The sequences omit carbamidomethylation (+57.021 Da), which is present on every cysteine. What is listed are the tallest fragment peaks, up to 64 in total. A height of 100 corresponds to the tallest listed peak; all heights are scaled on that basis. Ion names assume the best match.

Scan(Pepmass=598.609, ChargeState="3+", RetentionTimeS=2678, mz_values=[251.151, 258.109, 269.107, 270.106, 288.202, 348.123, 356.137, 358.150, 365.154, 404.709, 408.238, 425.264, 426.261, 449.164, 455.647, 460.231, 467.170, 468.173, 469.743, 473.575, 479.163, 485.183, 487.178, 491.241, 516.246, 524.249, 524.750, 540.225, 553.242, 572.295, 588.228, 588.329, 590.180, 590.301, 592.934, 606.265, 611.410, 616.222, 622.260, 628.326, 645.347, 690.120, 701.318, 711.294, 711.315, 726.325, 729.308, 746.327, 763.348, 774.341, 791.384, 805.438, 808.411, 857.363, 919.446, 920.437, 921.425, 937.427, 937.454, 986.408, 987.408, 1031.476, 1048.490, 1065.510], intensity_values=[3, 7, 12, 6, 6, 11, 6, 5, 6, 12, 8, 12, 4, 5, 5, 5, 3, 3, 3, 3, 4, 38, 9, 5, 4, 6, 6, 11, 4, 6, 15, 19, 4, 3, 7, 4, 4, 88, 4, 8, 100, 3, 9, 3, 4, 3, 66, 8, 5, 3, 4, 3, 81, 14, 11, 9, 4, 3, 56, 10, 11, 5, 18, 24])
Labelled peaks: nothing assigned
Match: no reliable match
Measured neutral mass: 1792.805 Da

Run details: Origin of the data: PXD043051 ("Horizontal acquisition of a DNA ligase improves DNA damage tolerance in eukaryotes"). Source organism: Adineta vaga. Proteins were cut into peptides with trypsin. Run on timsTOF Pro.